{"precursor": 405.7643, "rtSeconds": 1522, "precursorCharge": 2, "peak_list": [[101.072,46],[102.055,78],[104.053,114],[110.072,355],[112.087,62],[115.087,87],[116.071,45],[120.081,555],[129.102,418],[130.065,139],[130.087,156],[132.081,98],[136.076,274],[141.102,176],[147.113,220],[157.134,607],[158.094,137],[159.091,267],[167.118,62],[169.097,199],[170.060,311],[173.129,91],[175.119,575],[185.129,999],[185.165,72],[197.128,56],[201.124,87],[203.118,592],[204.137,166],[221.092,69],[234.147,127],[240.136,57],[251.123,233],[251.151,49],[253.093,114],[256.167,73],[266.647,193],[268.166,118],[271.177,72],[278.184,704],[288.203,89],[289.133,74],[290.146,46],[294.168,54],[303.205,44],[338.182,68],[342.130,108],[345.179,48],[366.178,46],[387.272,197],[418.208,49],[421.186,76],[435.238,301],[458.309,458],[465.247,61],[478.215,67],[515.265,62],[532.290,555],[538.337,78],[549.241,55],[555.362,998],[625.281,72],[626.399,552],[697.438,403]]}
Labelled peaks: 112.087 is immonium R-NH3 | 141.102 is int(AP-CO) | 157.134 is a2 | 158.094 is y1-NH3 | 167.118 is b2-H2O | 169.097 is int(AP) | 175.119 is y1 | 185.129 is b2 | 240.136 is int(AAP) | 256.167 is b3 | 268.166 is int(PAV) | 271.177 is y2-NH3 | 278.184 is y5^2 | 288.203 is y2 | 387.272 is y3 | 458.309 is y4 | 538.337 is y5-NH3 | 555.362 is y5 | 626.399 is y6 | 697.438 is y7
Candidate: LAAPAVIR
Match confidence: very strong, 99%
Also possible: -
PTMs: none
Molecular formula: C37H67N11O9
Intensity explained: 49%
Bonds covered: 7 of 7
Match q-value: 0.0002
Neutral mass: 809.514 Da

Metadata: The peptides result from digestion with trypsin. The instrument used was Q Exactive.